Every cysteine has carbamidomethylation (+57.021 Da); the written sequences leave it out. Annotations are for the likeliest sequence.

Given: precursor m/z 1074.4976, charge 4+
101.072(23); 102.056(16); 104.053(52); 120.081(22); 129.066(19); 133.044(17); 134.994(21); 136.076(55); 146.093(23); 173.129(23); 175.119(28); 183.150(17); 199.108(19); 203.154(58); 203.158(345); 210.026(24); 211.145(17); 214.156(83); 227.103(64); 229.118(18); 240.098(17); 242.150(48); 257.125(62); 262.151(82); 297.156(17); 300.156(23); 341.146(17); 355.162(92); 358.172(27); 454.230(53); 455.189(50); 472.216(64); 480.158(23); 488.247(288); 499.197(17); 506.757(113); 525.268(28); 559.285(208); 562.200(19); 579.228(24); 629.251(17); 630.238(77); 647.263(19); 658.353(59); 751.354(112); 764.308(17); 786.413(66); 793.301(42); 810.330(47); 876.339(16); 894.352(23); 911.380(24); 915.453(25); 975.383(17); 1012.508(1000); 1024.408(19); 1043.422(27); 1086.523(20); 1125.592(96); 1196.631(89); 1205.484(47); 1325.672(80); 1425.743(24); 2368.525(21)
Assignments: 175.12: y1 | 262.15: y2 | 488.25: y4 | 559.29: y5 | 658.35: y6 | 786.41: y7 | 915.45: y8 | 1012.51: y9 | 506.76: y9^2 | 1125.59: y10 | 1196.63: y11 | 1325.67: y12 | 183.15: int. LP-CO | 199.11: int. PE-CO | 211.15: int. LP | 214.16: int. QI-CO | 227.10: int. PE | 229.12: int. VE | 242.15: int. QI | 300.16: int. VEA | 355.16: int. PEQ | 358.17: int. GQTA | 454.23: int. PEQV | 525.27: int. PEQVA | 101.07: imm(Q) | 102.06: imm(E) | 104.05: imm(M) | 133.04: imm(C(cam)) | 136.08: imm(Y)
ID: (+42.01)-QYRQICNMYTMYSMMNVGQTAEKVEALPEQVAPESR
Est. probability: 90%
Close rivals: nothing close
Elemental formula: C182H288N50O60S5
Calculated mass: 4293.9625 Da
Explained intensity: 66%
Bonds covered: 11 of 35
Protein: Nucleus accumbens-associated protein 1 (NACC1, Q96RE7)
Order taken from the database: Q1-V24, P33-E34

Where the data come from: This one is from Homo sapiens. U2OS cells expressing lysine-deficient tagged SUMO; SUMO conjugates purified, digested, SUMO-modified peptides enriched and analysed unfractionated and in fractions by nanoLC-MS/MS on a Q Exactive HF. Experimental condition: strain: U2OS; material: cells; method: Q Exactive HF; fraction: F2. Acquired with HCD fragmentation.